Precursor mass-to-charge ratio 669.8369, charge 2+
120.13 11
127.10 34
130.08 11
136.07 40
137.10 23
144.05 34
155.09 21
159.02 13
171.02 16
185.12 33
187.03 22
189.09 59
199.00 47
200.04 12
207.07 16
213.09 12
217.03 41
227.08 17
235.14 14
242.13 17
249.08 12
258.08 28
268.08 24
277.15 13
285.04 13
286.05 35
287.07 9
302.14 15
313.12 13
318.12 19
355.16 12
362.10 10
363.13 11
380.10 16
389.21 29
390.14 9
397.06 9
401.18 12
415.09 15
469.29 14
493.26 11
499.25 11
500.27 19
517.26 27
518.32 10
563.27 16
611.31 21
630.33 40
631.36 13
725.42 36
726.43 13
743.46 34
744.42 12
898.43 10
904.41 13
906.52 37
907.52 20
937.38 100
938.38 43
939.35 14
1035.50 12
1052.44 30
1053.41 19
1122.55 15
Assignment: DTSEYIIQAYK[Label:13C(6)15N(2)] [secure]
PTMs: a heavy SILAC label on K11 | Elemental formula: C54[13C]6H91N11[15N]2O21 | Calculated mass: 1337.6594 Da | Mass error: -0.1 ppm | Bonds covered: 9 of 10 | Protein match: N-alpha-acetyltransferase 25, NatB auxiliary subunit (NAA25, Q14CX7) | Protein positions: 576-586 | Protein's organism: Homo sapiens | Order not shown by the fragments: D1-T2
Peaks accounted for:
136.07  immonium Y
155.09  y1
189.09  a2
199.00  b2-H2O
217.03  b2
286.05  b3-H2O
318.12  y2
389.21  y3
390.14  y3 isotope
415.09  b4-H2O
499.25  y4-H2O
500.27  y4-NH3
517.26  y4
518.32  y4 isotope
630.33  y5
631.36  y5 isotope
743.46  y6
744.42  y6 isotope
906.52  y7
907.52  y7 isotope
1035.50  y8
1122.55  y9

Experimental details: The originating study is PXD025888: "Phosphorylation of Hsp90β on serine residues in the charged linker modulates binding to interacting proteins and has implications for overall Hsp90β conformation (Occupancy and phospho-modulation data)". The sample was sourced from Homo sapiens. Spectra from Orbitrap Fusion. The fragment scans are low resolution (about ±0.5 m/z).